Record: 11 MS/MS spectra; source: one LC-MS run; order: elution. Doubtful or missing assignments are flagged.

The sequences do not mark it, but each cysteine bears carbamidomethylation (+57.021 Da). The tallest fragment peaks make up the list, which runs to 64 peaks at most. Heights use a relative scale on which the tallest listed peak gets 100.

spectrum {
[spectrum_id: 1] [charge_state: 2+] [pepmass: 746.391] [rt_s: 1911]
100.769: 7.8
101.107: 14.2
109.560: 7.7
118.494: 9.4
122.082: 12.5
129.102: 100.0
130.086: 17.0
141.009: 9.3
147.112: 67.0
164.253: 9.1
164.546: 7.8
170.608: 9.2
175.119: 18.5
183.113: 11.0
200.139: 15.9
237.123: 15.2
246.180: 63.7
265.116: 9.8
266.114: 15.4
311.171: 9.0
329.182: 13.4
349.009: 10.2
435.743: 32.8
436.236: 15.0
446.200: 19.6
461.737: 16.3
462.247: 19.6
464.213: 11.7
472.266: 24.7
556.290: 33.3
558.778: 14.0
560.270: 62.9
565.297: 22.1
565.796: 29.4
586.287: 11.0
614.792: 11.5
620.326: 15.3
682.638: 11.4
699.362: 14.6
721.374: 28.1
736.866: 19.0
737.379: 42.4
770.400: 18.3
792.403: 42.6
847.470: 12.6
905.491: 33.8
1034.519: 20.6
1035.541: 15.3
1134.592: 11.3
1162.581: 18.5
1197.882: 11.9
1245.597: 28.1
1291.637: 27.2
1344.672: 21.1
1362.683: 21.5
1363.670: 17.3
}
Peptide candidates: {"KAEQELATSASEVK as its M+1 isotope": 0.99}
Protein: Uncharacterized protein (AXG93_3911s1130, A0A176W470)
Position in protein: 70-83
Measured neutral mass: 1490.767 Da (M+1 peak)
What each peak is:
mz,ion
101.107,a1
129.102,y1-H2O
130.086,y1-NH3
147.112,y1
183.113,b2-NH3
200.139,b2
246.180,y2
311.171,b3-H2O
329.182,b3
436.236,b8²⁺
462.247,y4
558.778,b11²⁺
586.287,b5
614.792,b12-NH3²⁺
620.326,y6
699.362,b6
721.374,y7
737.379,prec-NH3²⁺
770.400,b7
792.403,y8
905.491,y9
1034.519,y10
1162.581,y11
1245.597,b12
1291.637,y12
1344.672,b13
1362.683,y13

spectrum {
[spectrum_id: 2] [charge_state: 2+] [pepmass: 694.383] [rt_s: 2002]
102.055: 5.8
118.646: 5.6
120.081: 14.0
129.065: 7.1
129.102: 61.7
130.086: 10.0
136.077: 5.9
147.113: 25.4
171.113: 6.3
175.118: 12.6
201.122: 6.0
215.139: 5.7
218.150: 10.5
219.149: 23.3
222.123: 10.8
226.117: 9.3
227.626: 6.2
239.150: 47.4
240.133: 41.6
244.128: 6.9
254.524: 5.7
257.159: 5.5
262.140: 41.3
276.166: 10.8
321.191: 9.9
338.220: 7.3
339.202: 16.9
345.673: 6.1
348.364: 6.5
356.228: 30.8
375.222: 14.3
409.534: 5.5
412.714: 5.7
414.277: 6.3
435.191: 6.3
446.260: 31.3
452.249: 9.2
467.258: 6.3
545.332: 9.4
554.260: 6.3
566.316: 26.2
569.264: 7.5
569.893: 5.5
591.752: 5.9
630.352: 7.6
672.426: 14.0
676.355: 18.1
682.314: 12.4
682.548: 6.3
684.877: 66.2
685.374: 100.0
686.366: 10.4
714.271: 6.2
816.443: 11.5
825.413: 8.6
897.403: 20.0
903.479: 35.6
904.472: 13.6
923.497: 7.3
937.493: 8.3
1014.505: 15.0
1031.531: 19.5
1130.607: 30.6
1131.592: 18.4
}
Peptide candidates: {"QKVQSGDVVAIDK as its M+1 isotope": 0.99}
Protein: RuvB-like helicase (AXG93_1617s1250, A0A176W6I0)
Position in protein: 182-194
Measured neutral mass: 1386.751 Da (M+1 peak)
What each peak is:
mz,ion
129.102,y1-H2O
130.086,y1-NH3
147.113,y1
171.113,int. VA
239.150,b2-H2O
240.133,b2-NH3
244.128,y2-H2O
257.159,b2
262.140,y2
338.220,b3-H2O
339.202,b3-NH3
356.228,b3
375.222,y3
412.714,b8-H2O²⁺
446.260,y4
452.249,y9²⁺
467.258,b4-NH3
545.332,y5
684.877,prec-H2O²⁺
685.374,prec-NH3²⁺
816.443,y8
825.413,b8-NH3
903.479,y9
923.497,b9-H2O
1014.505,y10-NH3
1031.531,y10
1130.607,y11

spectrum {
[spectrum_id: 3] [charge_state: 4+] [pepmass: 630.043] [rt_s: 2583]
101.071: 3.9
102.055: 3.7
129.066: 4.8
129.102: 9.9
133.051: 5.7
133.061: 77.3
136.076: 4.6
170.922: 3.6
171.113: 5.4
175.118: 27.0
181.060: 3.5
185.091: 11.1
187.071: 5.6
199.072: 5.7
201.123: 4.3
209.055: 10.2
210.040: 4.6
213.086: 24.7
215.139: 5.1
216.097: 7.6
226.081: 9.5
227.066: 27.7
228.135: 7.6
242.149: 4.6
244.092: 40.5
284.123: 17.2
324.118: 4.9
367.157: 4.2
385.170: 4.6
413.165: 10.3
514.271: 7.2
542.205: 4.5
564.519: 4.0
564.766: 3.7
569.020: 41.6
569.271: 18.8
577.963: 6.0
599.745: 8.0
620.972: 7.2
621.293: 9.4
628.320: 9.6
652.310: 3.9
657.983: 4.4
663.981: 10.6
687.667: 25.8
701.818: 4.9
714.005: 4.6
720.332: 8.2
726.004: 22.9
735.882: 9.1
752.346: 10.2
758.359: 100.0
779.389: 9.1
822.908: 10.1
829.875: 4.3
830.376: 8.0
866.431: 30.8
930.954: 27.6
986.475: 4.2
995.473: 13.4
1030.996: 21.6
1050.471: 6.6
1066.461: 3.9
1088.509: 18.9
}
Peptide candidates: {"DQPDAEESSSSKLDRPEGNLADR as its M+1 isotope": 0.99}
Measured neutral mass: 2516.143 Da (M+1 peak)
What each peak is:
mz,ion
101.071,immonium Q
102.055,immonium E
175.118,y1
185.091,int. PD-CO
187.071,int. DA
213.086,int. PD
216.097,a2
226.081,b2-H2O
227.066,b2-NH3
228.135,int. NL
244.092,b2
284.123,int. PDA
324.118,b3-NH3
413.165,int. PDAE
514.271,y9²⁺
542.205,int. PDAEE
569.020,y21⁴⁺
569.271,y21⁴⁺ 13C
577.963,y16³⁺
620.972,y17³⁺
628.320,y11²⁺
663.981,y18³⁺
687.667,y19³⁺
726.004,y20³⁺
735.882,y13²⁺
758.359,y21³⁺
779.389,y14²⁺
822.908,y15²⁺
866.431,y16²⁺
930.954,y17²⁺
986.475,y18-H2O²⁺
995.473,y18²⁺
1030.996,y19²⁺
1088.509,y20²⁺

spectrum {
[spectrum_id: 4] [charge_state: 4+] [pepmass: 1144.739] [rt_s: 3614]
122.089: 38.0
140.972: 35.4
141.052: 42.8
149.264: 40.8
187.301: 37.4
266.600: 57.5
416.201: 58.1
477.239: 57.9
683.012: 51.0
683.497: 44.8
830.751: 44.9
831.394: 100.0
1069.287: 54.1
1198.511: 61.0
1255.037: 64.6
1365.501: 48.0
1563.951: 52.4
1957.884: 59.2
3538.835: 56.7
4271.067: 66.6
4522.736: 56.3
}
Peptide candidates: {"VEGEDSNNLSQHQQAHGYETNGILVSQDCCEDEPEQTSNR as its M+1 isotope": 0.60, "something unlisted": 0.40}
Measured neutral mass: 4574.927 Da (M+1 peak)
What each peak is:
mz,ion
416.201,y7²⁺
477.239,y4
831.394,y7
1198.511,b22²⁺
1255.037,b23²⁺

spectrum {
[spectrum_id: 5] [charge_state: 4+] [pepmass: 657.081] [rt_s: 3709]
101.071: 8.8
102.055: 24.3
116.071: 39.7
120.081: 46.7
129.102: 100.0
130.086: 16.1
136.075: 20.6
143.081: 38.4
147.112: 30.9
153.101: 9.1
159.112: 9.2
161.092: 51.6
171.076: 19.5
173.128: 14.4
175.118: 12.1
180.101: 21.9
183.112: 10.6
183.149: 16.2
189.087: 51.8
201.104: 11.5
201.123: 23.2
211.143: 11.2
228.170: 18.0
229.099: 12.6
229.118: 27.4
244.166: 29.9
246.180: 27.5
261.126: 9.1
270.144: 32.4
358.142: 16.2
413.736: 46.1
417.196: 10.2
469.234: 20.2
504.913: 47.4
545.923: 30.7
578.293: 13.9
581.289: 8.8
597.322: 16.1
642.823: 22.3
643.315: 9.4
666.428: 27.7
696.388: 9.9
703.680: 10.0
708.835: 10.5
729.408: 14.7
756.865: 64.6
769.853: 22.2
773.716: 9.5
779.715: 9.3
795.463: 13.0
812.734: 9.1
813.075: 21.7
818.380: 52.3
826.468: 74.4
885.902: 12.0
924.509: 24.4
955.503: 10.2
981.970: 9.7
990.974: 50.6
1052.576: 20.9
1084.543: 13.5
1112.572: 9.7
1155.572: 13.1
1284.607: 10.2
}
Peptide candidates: {"STVEVKPIEEPMEAEEPPKEEVK as its M+1 isotope": 0.99}
Protein: DEK-C domain-containing protein (AXG93_2958s1190, A0A176VFR9)
Position in protein: 189-211
Measured neutral mass: 2624.295 Da (M+1 peak)
What each peak is:
mz,ion
102.055,immonium E
129.102,y1-H2O
130.086,y1-NH3
147.112,y1
161.092,a2
171.076,b2-H2O
173.128,int. TV-CO
183.112,int. TV-H2O
183.149,int. PI-CO
189.087,b2
201.104,int. PM-CO
201.123,int. TV
211.143,int. PI
228.170,y2-H2O
229.099,int. PM
229.118,int. VE
246.180,y2
270.144,b3-H2O
358.142,int. EPM
413.736,y7²⁺
417.196,b4
504.913,y13³⁺
578.293,y10²⁺
581.289,int. PPKEE
642.823,y11²⁺
703.680,y18³⁺
729.408,y6
756.865,y13²⁺
779.715,y20³⁺
812.734,y21³⁺
813.075,y21³⁺ 13C
826.468,y7
885.902,y15²⁺
955.503,y8
981.970,y17-H2O²⁺
990.974,y17²⁺
1084.543,y9
1112.572,b10
1155.572,y10
1284.607,y11

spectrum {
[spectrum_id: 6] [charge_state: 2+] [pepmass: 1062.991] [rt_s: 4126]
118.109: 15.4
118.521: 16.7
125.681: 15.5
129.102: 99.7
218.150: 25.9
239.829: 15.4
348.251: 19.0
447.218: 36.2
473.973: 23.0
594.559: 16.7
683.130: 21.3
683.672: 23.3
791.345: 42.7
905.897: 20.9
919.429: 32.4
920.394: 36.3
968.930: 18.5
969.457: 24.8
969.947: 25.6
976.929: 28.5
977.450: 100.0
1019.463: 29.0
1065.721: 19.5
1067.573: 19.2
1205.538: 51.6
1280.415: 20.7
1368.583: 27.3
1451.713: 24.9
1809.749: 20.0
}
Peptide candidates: {"ADKPACLYWVETQDGGDAK as its M+1 isotope": 0.90}
Measured neutral mass: 2123.967 Da (M+1 peak)
What each peak is:
mz,ion
129.102,y1-H2O
218.150,y2
447.218,y5
791.345,y8
919.429,b8
920.394,y9
969.457,y17²⁺
1019.463,y10
1205.538,y11
1368.583,y12

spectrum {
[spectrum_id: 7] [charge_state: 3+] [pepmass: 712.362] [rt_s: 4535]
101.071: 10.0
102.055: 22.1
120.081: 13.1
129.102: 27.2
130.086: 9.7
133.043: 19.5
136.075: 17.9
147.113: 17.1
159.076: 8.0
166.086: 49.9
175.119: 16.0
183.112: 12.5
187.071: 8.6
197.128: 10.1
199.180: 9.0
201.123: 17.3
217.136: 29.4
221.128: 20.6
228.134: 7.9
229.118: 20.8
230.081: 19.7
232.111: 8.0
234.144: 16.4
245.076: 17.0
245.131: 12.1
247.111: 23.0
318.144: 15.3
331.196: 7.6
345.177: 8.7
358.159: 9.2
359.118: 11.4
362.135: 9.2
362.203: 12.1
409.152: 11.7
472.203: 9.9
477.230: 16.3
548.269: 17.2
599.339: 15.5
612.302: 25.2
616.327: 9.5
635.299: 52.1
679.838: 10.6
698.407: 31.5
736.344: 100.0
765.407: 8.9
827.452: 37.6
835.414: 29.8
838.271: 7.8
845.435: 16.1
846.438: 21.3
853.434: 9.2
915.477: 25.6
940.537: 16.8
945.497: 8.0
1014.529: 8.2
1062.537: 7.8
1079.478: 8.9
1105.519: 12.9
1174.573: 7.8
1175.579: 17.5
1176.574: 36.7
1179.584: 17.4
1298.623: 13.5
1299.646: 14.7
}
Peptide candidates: {"KIDELVEINDEVTSADQSK as its M+2 isotope": 0.98}
Measured neutral mass: 2134.064 Da (M+2 peak)
What each peak is:
mz,ion
101.071,immonium Q
102.055,immonium E
129.102,y1-H2O
130.086,y1-NH3
147.113,y1
234.144,y2
345.177,y3-NH3
358.159,int. IDE
359.118,int. NDE
362.203,y3
472.203,int. EIND
477.230,y4
548.269,y5
599.339,b5
635.299,y6
698.407,b6
736.344,y7
827.452,b7
835.414,y8
940.537,b8
1079.478,y10

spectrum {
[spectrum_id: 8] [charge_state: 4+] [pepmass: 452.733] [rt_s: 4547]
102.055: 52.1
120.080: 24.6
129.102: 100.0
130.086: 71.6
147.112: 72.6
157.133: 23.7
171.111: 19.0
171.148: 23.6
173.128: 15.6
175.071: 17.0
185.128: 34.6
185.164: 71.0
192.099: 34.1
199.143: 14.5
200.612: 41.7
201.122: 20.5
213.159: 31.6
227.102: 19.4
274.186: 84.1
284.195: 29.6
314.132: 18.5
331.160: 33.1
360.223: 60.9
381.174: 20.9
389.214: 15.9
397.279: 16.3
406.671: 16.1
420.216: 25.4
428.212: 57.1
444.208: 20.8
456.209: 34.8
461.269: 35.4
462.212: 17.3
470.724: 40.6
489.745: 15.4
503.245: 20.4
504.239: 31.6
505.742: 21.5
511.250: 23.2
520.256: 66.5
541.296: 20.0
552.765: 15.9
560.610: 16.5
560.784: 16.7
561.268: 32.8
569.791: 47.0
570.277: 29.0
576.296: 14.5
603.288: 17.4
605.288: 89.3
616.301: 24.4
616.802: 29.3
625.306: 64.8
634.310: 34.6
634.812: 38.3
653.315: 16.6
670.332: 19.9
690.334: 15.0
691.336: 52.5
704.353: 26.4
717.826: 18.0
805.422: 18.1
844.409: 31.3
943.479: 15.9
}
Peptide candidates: unassigned
Measured neutral mass: 1806.903 Da

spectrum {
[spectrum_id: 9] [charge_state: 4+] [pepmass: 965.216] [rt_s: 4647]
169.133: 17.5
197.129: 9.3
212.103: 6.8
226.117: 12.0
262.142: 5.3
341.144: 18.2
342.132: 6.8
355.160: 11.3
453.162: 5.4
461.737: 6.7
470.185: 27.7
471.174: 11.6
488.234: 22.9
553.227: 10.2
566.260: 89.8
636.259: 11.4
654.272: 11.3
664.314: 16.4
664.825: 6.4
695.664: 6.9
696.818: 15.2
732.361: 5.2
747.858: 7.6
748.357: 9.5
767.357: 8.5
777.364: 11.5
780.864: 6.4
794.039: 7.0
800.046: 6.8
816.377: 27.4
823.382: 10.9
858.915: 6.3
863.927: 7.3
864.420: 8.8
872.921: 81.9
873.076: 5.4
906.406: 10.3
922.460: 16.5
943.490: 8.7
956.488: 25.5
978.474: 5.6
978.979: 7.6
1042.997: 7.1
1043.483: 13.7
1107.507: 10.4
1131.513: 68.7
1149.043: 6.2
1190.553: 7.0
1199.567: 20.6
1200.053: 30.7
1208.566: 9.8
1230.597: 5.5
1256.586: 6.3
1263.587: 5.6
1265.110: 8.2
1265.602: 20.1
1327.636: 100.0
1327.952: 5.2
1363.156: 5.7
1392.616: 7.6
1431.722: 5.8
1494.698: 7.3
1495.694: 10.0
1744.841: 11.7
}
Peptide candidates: {"HDKETTPLPEDEPAAIPNEETTLPVPQETSTPEDK as its M+2 isotope": 0.99}
Protein: Uncharacterized protein (MARPO_0081s0068, A0A2R6WKH0)
Position in protein: 3539-3573
Measured neutral mass: 3856.835 Da (M+2 peak)
What each peak is:
mz,ion
169.133,int. PV-CO
197.129,int. PV
212.103,int. PN
226.117,int. PQ
262.142,y2
341.144,int. PNE
342.132,int. PED
355.160,int. PQE
461.737,b8²⁺
471.174,int. PEDE
488.234,y4
566.260,y10²⁺
664.314,y12²⁺
695.664,b19³⁺
696.818,b12²⁺
777.364,y7
780.864,b14²⁺
816.377,b15²⁺
863.927,b16-H2O²⁺
864.420,b16-NH3²⁺
872.921,b16²⁺
906.406,y8
922.460,b8
978.474,b18²⁺
978.979,b18²⁺ 13C
1042.997,b19²⁺
1107.507,b20²⁺
1131.513,y10
1149.043,b21-H2O²⁺
1199.567,b22-H2O²⁺
1200.053,b22-NH3²⁺
1208.566,b22²⁺
1230.597,y11
1256.586,b23-NH3²⁺
1263.587,b11
1265.110,b23²⁺
1265.602,b23²⁺ 13C
1327.636,y12
1363.156,b25²⁺
1392.616,b12
1744.841,b16

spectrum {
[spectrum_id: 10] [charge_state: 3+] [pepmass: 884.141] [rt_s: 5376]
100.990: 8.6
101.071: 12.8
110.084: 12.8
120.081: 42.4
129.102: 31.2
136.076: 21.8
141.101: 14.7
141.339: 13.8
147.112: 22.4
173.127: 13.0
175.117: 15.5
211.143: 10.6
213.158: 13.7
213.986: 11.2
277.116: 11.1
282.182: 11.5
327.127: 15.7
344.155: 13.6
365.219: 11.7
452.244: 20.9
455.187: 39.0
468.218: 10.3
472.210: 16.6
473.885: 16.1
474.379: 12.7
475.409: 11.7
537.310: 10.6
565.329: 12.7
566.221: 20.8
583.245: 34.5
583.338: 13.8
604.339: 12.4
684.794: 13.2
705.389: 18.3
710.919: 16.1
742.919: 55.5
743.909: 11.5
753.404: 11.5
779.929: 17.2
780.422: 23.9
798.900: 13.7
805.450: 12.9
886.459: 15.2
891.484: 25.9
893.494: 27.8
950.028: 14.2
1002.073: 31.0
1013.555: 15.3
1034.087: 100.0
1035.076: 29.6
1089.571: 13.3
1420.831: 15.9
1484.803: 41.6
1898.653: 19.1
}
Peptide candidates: {"DPNQQPALSTIPPALRPM[Oxidation]VLEFAK as its M+1 isotope": 0.85, "something unlisted": 0.15}
Protein: Fe2OG dioxygenase domain-containing protein (AXG93_4448s1290, A0A176VCU7)
Position in protein: 112-135
Measured neutral mass: 2649.401 Da (M+1 peak)
What each peak is:
mz,ion
101.071,immonium Q
120.081,immonium F
129.102,y1-H2O
147.112,y1
211.143,int. IP
213.158,int. VL
277.116,int. EF
282.182,int. PAL
327.127,b3
365.219,y3
455.187,b4
468.218,int. PNQQ
566.221,b5-NH3
583.245,b5
710.919,y13-CH4SO²⁺
742.919,y13²⁺
893.494,y16²⁺
950.028,y17²⁺
1034.087,y19²⁺
1089.571,y9-NH3
1420.831,y13-CH4SO
1484.803,y13

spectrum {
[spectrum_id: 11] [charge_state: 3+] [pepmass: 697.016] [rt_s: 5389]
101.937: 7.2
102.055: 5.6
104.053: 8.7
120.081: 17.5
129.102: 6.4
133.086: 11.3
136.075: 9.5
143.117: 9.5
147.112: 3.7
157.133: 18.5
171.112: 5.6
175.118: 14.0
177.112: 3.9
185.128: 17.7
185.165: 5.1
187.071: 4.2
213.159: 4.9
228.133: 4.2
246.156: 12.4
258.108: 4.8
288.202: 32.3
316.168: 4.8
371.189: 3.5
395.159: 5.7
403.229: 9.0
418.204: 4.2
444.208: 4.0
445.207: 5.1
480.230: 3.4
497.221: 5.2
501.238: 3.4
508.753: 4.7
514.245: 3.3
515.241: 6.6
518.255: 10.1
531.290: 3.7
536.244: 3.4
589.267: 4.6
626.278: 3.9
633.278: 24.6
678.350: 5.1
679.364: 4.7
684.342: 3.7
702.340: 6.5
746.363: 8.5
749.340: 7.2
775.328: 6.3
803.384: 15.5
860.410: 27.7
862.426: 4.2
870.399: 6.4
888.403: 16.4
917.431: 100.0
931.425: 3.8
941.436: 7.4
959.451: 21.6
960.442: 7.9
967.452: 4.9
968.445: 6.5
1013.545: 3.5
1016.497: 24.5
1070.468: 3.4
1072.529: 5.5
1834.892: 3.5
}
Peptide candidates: {"ALMESGLGEALVGGGLDDDLR as its M+1 isotope": 0.99}
Measured neutral mass: 2088.026 Da (M+1 peak)
What each peak is:
mz,ion
102.055,immonium E
104.053,immonium M
143.117,int. GL-CO
157.133,a2
171.112,int. GL
175.118,y1
185.128,b2
185.165,int. LV-CO
187.071,int. GE
213.159,int. LV
228.133,int. GLG
258.108,int. GEA
288.202,y2
316.168,b3
371.189,int. LGEA
403.229,y3
445.207,b4
508.753,y10²⁺
518.255,y4
589.267,b6
633.278,y5
684.342,b7-H2O
702.340,b7
746.363,y6
803.384,y7
860.410,y8
870.399,b9-H2O
888.403,b9
917.431,y9
941.436,b10-H2O
959.451,b10
1016.497,y10
1072.529,b11

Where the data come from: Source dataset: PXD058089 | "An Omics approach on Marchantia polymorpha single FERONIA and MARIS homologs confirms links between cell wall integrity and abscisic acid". Species of origin: Marchantia polymorpha. Recorded for this sample: run type: fraction series; material: thallus with rhizoids; pooled conditions: Tak-1, Tak-2, Mpfer-1, Mpmri-1; extract: strong cation exchange fractionation; fraction: SCX fraction 6. The enzyme used for digestion was trypsin. Acquisition details: instrument Q Exactive Plus, fragmentation HCD.